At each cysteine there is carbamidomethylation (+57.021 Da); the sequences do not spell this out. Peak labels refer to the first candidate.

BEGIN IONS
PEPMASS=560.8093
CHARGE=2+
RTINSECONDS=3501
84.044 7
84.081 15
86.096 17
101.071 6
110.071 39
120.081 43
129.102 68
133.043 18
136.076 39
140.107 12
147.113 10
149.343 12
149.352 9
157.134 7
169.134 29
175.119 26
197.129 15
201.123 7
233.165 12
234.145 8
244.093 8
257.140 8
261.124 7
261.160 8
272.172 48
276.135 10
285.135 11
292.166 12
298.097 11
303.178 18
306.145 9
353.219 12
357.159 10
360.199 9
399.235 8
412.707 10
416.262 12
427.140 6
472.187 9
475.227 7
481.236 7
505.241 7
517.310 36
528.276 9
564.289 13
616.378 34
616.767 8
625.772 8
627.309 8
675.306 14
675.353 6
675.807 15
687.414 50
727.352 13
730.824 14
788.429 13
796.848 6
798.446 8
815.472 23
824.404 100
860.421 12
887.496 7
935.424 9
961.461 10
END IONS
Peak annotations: 175.119 is y1 +R, 416.262 is y3 +GK[Propionyl], 517.310 is y4 +T, 616.378 is y5 +V, 687.414 is y6 +A, 815.472 is y7 +Q, 306.145 is b3 +TGF, 505.241 is b5 +QA, 399.235 is y3-NH3, 798.446 is y7-NH3, 84.044 is immonium Q-NH3, 101.071 is immonium Q, 120.081 is immonium F
Peptide: TGFQAVTGK[Propionyl]R (high, 90%)
Chemical formula: C49H81N15O15; Calculated mass: 1119.6037 Da; Precursor mass error: +0.3 ppm; Backbone bonds with an ion: 6 of 9; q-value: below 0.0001; Species: Homo sapiens; Precursor neutral mass: 1119.604 Da

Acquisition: The study's record names Escherichia coli and Homo sapiens. Sample details: strain: A549; material: cells; treatment: 4% formaldehyde fixation; dose: 1 mM labeling reagent; time: 30 min labeling; medium: Ham's F-12K with 10% FBS. Enzyme: trypsin. Recorded with HCD fragmentation (instrument: Orbitrap Eclipse).